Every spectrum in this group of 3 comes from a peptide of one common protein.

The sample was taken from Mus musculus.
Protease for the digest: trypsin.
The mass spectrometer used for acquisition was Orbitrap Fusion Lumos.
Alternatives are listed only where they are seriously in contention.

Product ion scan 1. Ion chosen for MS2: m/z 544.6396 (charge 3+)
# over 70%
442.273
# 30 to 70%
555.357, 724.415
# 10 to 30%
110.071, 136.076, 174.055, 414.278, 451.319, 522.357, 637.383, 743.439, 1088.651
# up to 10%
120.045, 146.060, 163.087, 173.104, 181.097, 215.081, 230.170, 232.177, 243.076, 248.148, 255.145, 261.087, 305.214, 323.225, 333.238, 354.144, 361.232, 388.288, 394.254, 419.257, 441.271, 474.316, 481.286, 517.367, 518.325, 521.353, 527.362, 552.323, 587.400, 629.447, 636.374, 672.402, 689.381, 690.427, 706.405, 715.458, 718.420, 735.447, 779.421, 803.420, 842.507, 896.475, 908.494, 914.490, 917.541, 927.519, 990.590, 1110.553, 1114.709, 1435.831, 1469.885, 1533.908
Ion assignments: 451.319: y1, 522.357: y2, 637.383: y3, 724.415: y4, 914.490: y5, 442.273: b1, 555.357: b2, 718.420: b3, 908.494: b4, 1110.553: b6, 706.405: y4-H2O, 896.475: y5-H2O, 414.278: a1, 527.362: a2, 690.427: a3, 354.144: internal-YW(+3.99), 110.071: H immonium, 136.076: Y immonium, 305.214: tag ion
Potential peptides:
1) (+304.21)-HIYW(+3.99)SDAK(+304.21) (90%)

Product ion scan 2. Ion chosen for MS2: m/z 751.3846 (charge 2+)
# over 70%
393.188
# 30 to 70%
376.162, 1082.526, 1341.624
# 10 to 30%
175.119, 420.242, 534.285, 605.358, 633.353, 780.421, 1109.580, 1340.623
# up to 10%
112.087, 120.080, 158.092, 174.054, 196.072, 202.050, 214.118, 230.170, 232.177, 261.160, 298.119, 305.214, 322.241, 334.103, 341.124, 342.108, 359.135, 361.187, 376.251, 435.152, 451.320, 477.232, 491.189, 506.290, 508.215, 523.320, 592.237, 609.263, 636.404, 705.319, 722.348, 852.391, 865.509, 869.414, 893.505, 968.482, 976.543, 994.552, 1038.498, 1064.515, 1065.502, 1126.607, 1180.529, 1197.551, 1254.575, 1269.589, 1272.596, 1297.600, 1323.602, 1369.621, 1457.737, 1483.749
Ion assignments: 175.119: y1, 393.188: y2, 508.215: y3, 609.263: y4, 722.348: y5, 869.414: y6, 968.482: y7, 1082.526: y8, 420.242: b1, 534.285: b2, 633.353: b3, 780.421: b4, 893.505: b5, 994.552: b6, 1109.580: b7, 158.092: y1-NH3, 376.162: y2-NH3, 491.189: y3-NH3, 592.237: y4-NH3, 705.319: y5-NH3, 852.391: y6-NH3, 1064.515: y8-H2O, 1065.502: y8-NH3, 976.543: b6-H2O, 506.290: a2, 605.358: a3, 865.509: a5, 214.118: internal-NV, 261.160: internal-FL, 334.103: internal-DW(+31.99), 361.187: internal-NVF, 435.152: internal-TDW(+31.99), 477.232: internal-FLTD, 112.087: R-NH3 immonium, 120.080: F immonium, 305.214: tag ion
Potential peptides:
1) (+304.21)-DNVFLTDW(+31.99)R (90%)

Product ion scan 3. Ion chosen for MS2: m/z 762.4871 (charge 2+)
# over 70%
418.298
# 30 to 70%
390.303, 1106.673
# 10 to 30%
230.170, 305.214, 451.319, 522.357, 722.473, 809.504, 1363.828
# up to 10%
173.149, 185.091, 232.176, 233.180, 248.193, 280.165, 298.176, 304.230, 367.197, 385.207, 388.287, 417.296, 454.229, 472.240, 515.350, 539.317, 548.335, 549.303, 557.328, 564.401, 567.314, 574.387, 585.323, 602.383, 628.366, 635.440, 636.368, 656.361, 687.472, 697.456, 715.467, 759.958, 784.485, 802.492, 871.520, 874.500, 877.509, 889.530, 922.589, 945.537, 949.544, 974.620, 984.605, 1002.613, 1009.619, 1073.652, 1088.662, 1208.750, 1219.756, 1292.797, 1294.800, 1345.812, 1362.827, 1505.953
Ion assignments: 451.319: y1, 522.357: y2, 635.440: y3, 722.473: y4, 809.504: y5, 922.589: y6, 1009.619: y7, 1106.673: y8, 418.298: b1, 515.350: b2, 602.383: b3, 715.467: b4, 802.492: b5, 889.530: b6, 1002.613: b7, 1073.652: b8, 1088.662: y8-H2O, 697.456: b4-H2O, 784.485: b5-H2O, 871.520: b6-H2O, 984.605: b7-H2O, 390.303: a1, 574.387: a3, 687.472: a4, 974.620: a7, 185.091: internal-PS, 280.165: internal-PSL-H2O, 298.176: internal-PSL, 385.207: internal-PSLS, 472.240: internal-PSLSS, 585.323: internal-PSLSSL, 305.214: tag ion
Potential peptides:
1) (+304.21)-LPSLSSLAK(+304.21) (99%)

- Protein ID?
  Low-density lipoprotein receptor-related protein 2 (Lrp2, A2ARV4).